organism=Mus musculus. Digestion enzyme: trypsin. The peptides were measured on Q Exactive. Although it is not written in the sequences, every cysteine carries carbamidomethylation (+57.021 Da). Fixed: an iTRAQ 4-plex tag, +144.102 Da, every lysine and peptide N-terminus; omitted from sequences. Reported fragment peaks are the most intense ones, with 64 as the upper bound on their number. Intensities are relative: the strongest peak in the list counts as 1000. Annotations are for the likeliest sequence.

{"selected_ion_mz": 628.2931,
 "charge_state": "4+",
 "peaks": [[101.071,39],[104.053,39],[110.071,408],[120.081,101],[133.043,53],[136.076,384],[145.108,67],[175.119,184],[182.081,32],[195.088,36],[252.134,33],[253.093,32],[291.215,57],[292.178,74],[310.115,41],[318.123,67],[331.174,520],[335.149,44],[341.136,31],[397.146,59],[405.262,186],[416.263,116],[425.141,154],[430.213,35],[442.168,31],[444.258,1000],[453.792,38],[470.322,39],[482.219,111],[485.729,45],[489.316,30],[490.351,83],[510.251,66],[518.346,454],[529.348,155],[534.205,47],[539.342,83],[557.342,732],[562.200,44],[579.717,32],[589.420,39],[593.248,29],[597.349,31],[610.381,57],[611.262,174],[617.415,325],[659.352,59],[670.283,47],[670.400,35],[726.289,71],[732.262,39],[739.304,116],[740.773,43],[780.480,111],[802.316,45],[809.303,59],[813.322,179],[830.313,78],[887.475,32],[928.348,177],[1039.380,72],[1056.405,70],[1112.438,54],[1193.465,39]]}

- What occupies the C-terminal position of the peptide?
  Arginine, symbol R.

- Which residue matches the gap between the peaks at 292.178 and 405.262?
  The residue matching the gap of 113.084 is leucine or isoleucine (L/I), residue mass 113.084.

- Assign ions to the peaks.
  y1 +R 175.119, y2 +C 335.149, y3 +F 482.219, y4 +E 611.262, y5 +D 726.289, y6 +S 813.322, y7 +D 928.348, y8 +Q 1056.405, y9 +H 1193.465, y12(2+) +GDD 740.773, y13(2+) +H 809.303, b1 +F 292.178, b2 +L 405.262, b3 +L 518.346, b4 +V 617.415, b5 +Y 780.480, b10(2+) 659.352, y2-NH3 318.123, y4-H2O 593.248, y8-NH3 1039.380, y12-NH3(2+) 732.262, a3 490.351, a4 589.420, internal-HG 195.088, internal-DH 253.093, internal-HGD 310.115, internal-HGDD 425.141, Imm-Q 101.071, Imm-H 110.071, Imm-F 120.081, Imm-C(cam) 133.043, Imm-Y 136.076, whole tag 145.108

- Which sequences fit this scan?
    FLLVYLHGDDHQDSDEFCR (prob. 99%)

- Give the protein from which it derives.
  FAS-associated factor 2 (Faf2, Q3TDN2), residues 172 to 190.

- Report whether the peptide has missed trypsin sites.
  No.